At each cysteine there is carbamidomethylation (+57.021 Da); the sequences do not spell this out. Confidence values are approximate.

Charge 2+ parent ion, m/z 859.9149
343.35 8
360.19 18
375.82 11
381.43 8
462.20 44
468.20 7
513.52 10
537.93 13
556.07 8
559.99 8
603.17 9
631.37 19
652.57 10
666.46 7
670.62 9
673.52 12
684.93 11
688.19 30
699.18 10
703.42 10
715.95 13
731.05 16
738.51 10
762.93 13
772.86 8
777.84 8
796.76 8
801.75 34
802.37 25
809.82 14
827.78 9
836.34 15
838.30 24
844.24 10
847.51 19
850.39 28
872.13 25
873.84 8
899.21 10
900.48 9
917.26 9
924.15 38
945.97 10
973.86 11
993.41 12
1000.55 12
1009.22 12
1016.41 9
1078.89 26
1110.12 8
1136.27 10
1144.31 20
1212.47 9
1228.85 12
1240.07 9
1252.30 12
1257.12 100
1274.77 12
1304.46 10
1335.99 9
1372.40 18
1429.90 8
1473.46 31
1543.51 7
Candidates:
#1 DDITEEVNN(deam)LLDTAR (low, 55%)
#2 DDITEEVN(deam)NLLDTAR (low, 45%)
Ions assigned for the leading candidate: 462.20 y(4)+; 688.19 y(6)+; 917.26 y(8)+; 1016.41 y(9)+; 1144.31 b(10)+; 1257.12 b(11)+; 1372.40 b(12)+; 1473.46 b(13)+; 556.07 b(5)-H2O+; 684.93 b(6)-H2O+; 802.37 y(14)++ or b(7)+; 899.21 b(8)-NH3+ or y(8)-H2O+

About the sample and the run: Sample from Trichococcus patagoniensis. enzyme=trypsin. MS2 spectra: CID, acquired on LTQ Orbitrap. The fragment scans are low resolution (about ±0.5 m/z).